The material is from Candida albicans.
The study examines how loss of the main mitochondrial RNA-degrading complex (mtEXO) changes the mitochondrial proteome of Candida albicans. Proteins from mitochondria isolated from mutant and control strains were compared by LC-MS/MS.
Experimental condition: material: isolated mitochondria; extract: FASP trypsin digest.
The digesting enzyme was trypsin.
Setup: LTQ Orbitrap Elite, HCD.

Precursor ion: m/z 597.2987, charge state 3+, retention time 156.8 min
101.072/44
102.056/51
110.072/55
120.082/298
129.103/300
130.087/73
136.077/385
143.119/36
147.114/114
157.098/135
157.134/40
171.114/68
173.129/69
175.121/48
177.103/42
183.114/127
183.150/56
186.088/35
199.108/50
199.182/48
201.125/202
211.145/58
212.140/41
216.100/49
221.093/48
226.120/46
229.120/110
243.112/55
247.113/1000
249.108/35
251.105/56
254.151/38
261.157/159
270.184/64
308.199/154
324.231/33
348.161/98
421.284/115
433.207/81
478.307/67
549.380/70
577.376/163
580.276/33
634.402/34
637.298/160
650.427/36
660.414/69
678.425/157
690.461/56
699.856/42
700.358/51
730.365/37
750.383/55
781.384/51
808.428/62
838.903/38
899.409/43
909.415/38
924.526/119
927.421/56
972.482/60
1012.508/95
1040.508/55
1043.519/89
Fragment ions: none made
Proposed sequence: no reliable match
Observed mass: 1788.874 Da